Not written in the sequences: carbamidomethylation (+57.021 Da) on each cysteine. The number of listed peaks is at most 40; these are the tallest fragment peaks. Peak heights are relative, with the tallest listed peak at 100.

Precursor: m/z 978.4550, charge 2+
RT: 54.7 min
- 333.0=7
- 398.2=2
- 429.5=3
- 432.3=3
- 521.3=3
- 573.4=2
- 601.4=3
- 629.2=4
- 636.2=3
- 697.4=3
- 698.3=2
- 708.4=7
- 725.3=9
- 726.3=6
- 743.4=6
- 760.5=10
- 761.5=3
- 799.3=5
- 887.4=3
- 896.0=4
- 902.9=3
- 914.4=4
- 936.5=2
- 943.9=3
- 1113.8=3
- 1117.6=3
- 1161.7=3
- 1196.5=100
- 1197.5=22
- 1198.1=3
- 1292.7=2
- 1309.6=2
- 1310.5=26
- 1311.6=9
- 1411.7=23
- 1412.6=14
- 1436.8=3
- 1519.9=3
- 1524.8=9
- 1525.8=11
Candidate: FNAVLTNPQGDYDTS(+27.99)TGK (prob. 55%) or FNAVLTNPQGDYDT(+27.99)STGK (prob. 20%) or FNAVLTNPQGDYDTST(+27.99)GK (prob. 10%)
The doubt is over which residue is modified.
Protein match: Complement C1q subcomponent subunit C (C1QC, P02747); Location: 140-157; Protein's organism: Homo sapiens; Measured neutral mass: 1954.895 Da
Marked peaks, assuming the first: y11 = 1196.5; y12 = 1310.5; y13 = 1411.7; y11+i = 1197.5; y13+i = 1412.6; b7 = 760.5; y14 = 1524.8; y12+i = 1311.6; b3 = 333.0; b7-NH3 = 743.4; y7 = 799.3; y8 = 914.4; b6-NH3 = 629.2; y5 = 521.3; y6 = 636.2; b7+i = 761.5; b4 = 432.3

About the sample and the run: This sample is of Homo sapiens origin. Conditions of this sample: material: blood plasma, immunodepleted of 14 abundant proteins. The protease used was trypsin. For these measurements the instrument was LTQ Orbitrap Elite and fragmentation was done by CID. Fragment tolerance: 0.5 m/z.